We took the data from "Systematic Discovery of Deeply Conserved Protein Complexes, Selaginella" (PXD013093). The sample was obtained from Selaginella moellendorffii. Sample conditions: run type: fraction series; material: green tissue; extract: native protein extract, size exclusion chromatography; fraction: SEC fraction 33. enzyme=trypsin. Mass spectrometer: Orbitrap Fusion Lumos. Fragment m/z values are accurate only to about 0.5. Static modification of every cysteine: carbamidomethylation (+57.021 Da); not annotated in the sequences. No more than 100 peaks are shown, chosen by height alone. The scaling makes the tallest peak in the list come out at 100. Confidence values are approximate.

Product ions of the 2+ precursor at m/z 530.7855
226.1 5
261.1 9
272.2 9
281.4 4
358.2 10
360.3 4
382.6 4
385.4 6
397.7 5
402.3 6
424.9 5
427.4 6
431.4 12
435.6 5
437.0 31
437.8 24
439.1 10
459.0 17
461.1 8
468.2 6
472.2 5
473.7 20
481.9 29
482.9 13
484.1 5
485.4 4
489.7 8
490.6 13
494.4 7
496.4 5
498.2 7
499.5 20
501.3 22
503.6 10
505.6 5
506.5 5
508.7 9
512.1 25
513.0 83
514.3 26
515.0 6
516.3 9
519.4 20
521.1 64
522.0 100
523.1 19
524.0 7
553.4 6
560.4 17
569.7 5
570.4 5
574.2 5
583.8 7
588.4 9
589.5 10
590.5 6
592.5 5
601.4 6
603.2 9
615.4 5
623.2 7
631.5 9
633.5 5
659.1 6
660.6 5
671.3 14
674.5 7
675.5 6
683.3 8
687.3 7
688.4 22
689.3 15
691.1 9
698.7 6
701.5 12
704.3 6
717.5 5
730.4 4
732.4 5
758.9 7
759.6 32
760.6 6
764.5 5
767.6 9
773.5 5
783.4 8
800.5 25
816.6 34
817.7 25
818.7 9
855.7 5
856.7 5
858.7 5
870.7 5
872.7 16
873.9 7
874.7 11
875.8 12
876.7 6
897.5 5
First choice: TSLAQEAVNK (confident, 99%)
Calculated monoisotopic mass: 1059.5560 Da
Intensity explained: 25%
Neutral mass: 1059.556 Da
Residues whose order the peaks leave open: T1-S2, N9-K10
What each peak is:
m/z 261.1: y2
m/z 360.3: y3
m/z 431.4: y4
m/z 437.0: y8^2
m/z 501.3: b5
m/z 522.0: parent-H2O^2
m/z 560.4: y5
m/z 688.4: y6
m/z 701.5: b7
m/z 759.6: y7
m/z 760.6: y7 13C
m/z 800.5: b8
m/z 872.7: y8